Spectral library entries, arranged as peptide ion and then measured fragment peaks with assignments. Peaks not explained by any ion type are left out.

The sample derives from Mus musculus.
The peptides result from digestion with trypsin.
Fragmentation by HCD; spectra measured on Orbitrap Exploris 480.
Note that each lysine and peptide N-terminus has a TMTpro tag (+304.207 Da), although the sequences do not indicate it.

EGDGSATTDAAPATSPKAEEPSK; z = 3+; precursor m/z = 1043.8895
305.217,33 <whole tag>
434.262,17 <b1>
451.324,26 <y1>
606.311,51 <b3>
635.410,100 <y3>
730.448,14 <internal-PKAE>
746.441,15 <y4-H2O>
747.450,30 <y8++>
750.366,21 <b5>
764.458,16 <y4>
821.404,36 <b6>
904.445,16 <b7-H2O>
922.452,15 <b7>
925.539,44 <y12++>
926.039,60 <y12++ iso1>
964.533,18 <y6>
1038.222,15 <p-NH3+++>
1138.530,62 <b9>
1209.568,45 <b10>
1280.602,79 <b11>
Match confidence: 0.99

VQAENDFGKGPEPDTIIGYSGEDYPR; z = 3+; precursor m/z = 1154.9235
136.077,4 <immonium Y>
158.094,3 <y1-NH3>
175.120,19 <y1>
255.147,16 <y2-NH3>
272.174,23 <y2>
305.216,21 <whole tag>
314.137,4 <internal-PDT>
376.290,17 <a1>
404.286,41 <b1>
418.212,5 <y3-NH3>
435.238,100 <y3>
490.335,3 <internal-GK>
504.351,3 <a2>
532.346,24 <b2>
550.266,15 <y4>
575.389,3 <a3>
603.384,14 <b3>
637.405,3 <internal-FGK>
679.310,3 <y5>
704.433,3 <a4>
732.427,16 <b4>
736.332,12 <y6>
799.452,20 <b9++>
823.364,20 <y7>
827.963,13 <b10++>
846.472,8 <b5>
941.011,18 <b12++>
961.499,36 <b6>
986.429,11 <y8>
1043.451,51 <y9>
1047.052,9 <b14++>
1047.553,14 <b14++ iso1>
1080.574,4 <a7>
1089.071,4 <b15-NH3++>
1097.578,6 <b15++>
1108.568,11 <b7>
1145.614,3 <b16-NH3++>
1149.255,8 <p-NH3+++>
1156.535,27 <y10>
1165.591,8 <b8>
1178.102,3 <y19++>
1178.603,8 <y19++ iso1>
1210.665,3 <b17++>
1211.163,6 <b17++ iso1>
1251.638,6 <y20++>
1252.139,15 <y20++ iso1>
1269.621,10 <y11>
1352.657,3 <y12-H2O>
1353.659,3 <y12-H2O iso1>
1370.669,44 <y12>
1485.694,3 <y13>
1486.700,4 <y13 iso1>
1521.739,3 <y25-NH3++>
1582.750,38 <y14>
1583.753,44 <y14 iso1>
1808.846,10 <y16>
1809.850,12 <y16 iso1>
1865.868,15 <y17>
1866.871,21 <y17 iso1>
Match confidence: 0.99